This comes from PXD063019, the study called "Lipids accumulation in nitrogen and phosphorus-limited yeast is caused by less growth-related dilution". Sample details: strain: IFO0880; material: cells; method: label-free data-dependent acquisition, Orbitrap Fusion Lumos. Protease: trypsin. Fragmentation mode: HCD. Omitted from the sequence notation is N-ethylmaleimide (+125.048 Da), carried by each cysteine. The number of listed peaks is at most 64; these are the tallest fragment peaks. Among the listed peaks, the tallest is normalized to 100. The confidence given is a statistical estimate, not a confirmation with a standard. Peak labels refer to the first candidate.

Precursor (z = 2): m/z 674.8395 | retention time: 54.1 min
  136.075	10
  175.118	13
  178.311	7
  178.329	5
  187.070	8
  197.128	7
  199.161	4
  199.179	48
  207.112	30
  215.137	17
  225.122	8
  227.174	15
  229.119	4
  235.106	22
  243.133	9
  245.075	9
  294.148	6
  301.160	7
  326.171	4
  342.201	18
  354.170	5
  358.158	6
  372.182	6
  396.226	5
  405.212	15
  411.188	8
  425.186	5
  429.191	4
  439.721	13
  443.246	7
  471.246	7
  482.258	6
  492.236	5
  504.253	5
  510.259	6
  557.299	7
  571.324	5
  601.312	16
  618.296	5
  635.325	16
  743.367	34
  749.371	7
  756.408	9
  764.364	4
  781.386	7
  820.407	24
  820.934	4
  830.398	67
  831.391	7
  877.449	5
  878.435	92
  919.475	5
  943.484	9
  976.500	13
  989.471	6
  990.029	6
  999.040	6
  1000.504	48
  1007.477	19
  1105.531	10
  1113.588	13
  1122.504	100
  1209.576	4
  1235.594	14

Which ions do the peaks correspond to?
175.118 [y1 +R]; 781.386 [y6]; 878.435 [y7 +P]; 439.721 [y7(2+)]; 1007.477 [y8 +E]; 504.253 [y8(2+)]; 1122.504 [y9 +D]; 1235.594 [y10 +L]; 618.296 [y10(2+)]; 227.174 [b2 +IL]; 342.201 [b3 +D]; 471.246 [b4 +E]; 764.364 [y6-NH3]; 989.471 [y8-H2O]; 199.179 [a2]; 443.246 [a4]; 229.119 [int LD]; 245.075 [int DE]; 358.158 [int LDE]; 136.075 [Y immonium]

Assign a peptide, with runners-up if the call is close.
ILDEPTNYLDR
Confidence: very high
Runners-up: none

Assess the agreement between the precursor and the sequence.
Error -1.9 ppm vs. calculated m/z 674.8408.

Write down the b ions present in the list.
b2, b3 and b4.

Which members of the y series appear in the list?
y1, y6, y7, y8, y9 and y10.